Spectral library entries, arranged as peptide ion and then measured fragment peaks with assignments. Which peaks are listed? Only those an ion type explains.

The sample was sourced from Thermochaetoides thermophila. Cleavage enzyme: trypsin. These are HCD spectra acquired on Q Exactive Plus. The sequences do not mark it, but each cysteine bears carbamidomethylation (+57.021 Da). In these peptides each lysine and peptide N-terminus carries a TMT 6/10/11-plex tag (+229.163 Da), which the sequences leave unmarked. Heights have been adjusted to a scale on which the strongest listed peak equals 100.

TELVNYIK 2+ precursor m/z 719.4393
136.075 10 Imm-Y
230.170 100 tag ion
303.222 13 a1+
331.217 29 b1+
376.275 100 y1+
432.264 13 a2+
460.259 76 b2+
489.359 41 y2+
545.349 16 a3+
573.343 76 b3+
644.417 9 a4+
652.422 35 y3+
672.412 66 b4+
710.432 40 prec-H2O++
710.929 68 prec-NH3++
749.440 8 y4-NH3+
758.462 7 a5+
766.465 80 y4+
786.455 58 b5+
865.534 45 y5+
921.523 15 a6+
949.518 54 b6+
978.618 31 y6+
1062.602 35 b7+
1107.661 19 y7+
Estimated confidence: 0.99